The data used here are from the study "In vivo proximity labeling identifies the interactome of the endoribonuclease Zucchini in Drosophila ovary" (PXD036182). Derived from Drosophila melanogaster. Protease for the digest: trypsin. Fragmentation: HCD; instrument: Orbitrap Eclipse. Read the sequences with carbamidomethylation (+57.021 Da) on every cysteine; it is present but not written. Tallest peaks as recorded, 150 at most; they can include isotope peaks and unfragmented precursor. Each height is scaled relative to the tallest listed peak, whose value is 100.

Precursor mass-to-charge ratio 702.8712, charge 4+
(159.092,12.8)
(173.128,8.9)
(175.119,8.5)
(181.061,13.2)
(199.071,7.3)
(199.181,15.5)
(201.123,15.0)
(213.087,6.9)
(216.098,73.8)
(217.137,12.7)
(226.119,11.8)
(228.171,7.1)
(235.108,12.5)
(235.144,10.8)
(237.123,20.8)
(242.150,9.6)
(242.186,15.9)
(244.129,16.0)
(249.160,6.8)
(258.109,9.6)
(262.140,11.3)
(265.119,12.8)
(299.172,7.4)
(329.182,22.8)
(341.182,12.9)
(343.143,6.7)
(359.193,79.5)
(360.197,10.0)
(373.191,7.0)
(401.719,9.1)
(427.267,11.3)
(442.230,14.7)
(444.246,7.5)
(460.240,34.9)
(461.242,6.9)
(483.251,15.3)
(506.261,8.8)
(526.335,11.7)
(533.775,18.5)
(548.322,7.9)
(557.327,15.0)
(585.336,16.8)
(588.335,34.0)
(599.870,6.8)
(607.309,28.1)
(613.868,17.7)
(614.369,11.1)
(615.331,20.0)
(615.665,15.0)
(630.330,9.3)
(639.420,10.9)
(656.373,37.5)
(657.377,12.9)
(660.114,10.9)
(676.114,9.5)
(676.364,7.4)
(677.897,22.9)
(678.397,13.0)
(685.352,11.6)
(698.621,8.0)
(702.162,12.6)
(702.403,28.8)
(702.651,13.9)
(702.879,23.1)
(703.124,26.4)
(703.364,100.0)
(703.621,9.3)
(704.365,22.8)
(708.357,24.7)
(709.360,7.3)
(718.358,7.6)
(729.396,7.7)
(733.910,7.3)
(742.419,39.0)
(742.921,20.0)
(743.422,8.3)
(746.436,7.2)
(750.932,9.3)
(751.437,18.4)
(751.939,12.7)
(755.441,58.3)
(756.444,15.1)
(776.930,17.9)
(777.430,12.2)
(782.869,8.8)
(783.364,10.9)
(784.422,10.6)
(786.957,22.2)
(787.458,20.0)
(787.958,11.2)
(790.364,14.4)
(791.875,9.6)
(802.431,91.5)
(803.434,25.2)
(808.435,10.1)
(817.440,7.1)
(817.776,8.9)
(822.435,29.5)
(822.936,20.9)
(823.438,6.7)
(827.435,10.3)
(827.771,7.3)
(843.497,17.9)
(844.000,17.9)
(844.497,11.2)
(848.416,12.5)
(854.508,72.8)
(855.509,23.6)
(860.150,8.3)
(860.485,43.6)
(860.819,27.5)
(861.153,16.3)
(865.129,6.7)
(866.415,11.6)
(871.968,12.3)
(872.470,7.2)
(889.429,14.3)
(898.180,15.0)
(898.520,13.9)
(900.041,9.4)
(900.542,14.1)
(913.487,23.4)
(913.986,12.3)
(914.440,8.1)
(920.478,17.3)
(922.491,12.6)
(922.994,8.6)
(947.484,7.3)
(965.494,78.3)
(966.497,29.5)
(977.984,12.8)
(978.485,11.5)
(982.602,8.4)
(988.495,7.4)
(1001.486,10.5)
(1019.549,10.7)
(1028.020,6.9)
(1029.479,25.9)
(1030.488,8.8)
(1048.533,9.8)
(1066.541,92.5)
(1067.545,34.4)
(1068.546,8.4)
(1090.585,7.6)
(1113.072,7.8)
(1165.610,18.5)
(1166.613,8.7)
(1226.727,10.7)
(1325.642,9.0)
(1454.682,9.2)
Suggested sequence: SQLKQAVVKMIQECVTYVDKTPDK (confidence 99%)
Modified residues: only the fixed ones; Formula: C122H206N32O39S2; Monoisotopic mass: 2807.4561 Da; Precursor mass error: -0.2 ppm; Bond coverage: 19 of 23; Source protein: GH11341p (Rpn5, Q9V3Z4); Position in protein: 95-118; Residues whose order the peaks leave open: S1-Q2, K4-Q5, V18-D19, D23-K24
Annotated peaks:
173.13,int VT-CO
199.07,b2-NH3
201.12,int VT
213.09,int PD
216.10,b2
228.17,int VK
237.12,int TY-CO
242.15,int QL
242.19,int LK
244.13,y2-H2O
258.11,int QE
262.14,y2
265.12,int TY
299.17,int QAV
329.18,b3
341.18,y3-H2O
359.19,y3
360.20,y3 M+1
373.19,int MIQ
401.72,y7++
427.27,int KQAV
442.23,y4-H2O
444.25,int VDKT
460.24,y4
461.24,y4 M+1
483.25,y8++
506.26,int YVDK
533.78,y9++
548.32,b10-H2O++
557.33,b10++
585.34,b5
588.34,y5
613.87,b11++
614.37,b11++ M+1
615.33,b16+++
615.67,b16+++ M+1
656.37,b6
657.38,b6 M+1
677.90,b12++
678.40,b12++ M+1
685.35,y17+++
698.62,prec-NH3++++
733.91,b13-NH3++
742.42,b13++
742.92,b13++ M+1
743.42,b13++ M+2
755.44,b7
756.44,b7 M+1
782.87,y13-H2O++
783.36,y13-NH3++
784.42,y7-H2O
791.88,y13++
802.43,y7
803.43,y7 M+1
822.44,b14++
822.94,b14++ M+1
823.44,b14++ M+2
827.44,y21+++
827.77,y21+++ M+1
848.42,y14++
854.51,b8
855.51,b8 M+1
865.13,y22+++
871.97,b15++
872.47,b15++ M+1
913.49,b16-H2O++
913.99,b16-H2O++ M+1
922.49,b16++
922.99,b16++ M+1
947.48,y8-H2O
965.49,y8
966.50,y8 M+1
977.98,y16++
978.49,y16++ M+1
982.60,b9
1048.53,y9-H2O
1066.54,y9
1067.55,y9 M+1
1068.55,y9 M+2
1165.61,y10
1166.61,y10 M+1
1226.73,b11
1325.64,y11
1454.68,y12